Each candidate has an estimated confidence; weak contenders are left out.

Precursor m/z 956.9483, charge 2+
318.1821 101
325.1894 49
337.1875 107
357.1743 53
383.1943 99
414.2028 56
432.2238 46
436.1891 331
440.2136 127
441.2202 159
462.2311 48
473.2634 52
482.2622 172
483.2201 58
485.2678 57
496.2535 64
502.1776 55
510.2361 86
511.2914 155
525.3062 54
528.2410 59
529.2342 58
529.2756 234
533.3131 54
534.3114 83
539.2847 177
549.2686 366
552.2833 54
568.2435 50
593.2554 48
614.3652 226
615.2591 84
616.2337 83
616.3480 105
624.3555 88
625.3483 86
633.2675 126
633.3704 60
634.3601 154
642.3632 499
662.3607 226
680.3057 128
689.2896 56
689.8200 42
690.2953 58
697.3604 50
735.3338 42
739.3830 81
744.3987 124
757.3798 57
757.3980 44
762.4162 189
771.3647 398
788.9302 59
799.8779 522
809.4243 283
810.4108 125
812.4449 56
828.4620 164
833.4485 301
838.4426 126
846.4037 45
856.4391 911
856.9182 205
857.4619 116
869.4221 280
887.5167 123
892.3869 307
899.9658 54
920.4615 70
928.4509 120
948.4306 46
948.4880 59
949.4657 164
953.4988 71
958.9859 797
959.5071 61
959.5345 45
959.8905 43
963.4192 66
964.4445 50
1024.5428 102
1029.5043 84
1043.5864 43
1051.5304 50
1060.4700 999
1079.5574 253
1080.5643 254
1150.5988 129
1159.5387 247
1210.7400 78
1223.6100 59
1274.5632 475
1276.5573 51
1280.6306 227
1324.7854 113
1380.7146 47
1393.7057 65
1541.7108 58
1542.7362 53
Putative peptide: NSGSC(pam)LGGDEIFLLC(pam)DK
Confidence: high
Modifications: propionamide on C5 and propionamide on C15 | Theoretical neutral mass: 1911.8706 Da | Intensity explained: 14% | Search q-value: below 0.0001 | Source protein: Transcription factor p65 (RELA, Q04206) | Taxon: Homo sapiens
Interpreted peaks: 549.2686 [y4] | 436.1891 [y3] | 809.4243 [y6] | 1280.6306 [y11] | 662.3607 [y5] | 633.2675 [b6] | 615.2591 [b6-H2O] | 616.2337 [b6-NH3] | 1393.7057 [y12] | 1223.6100 [y10] | 690.2953 [b7] | 502.1776 [b5-H2O] | 697.3604 [y12 2+] | 1051.5304 [y8] | 948.4306 [p-NH3 2+]

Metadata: The sample under study is from Homo sapiens. Experimental condition: material: cerebral cortex; clinical group: Alzheimer disease; extract: sarkosyl-insoluble fraction. Protease used: trypsin. Which instrument? timsTOF Pro.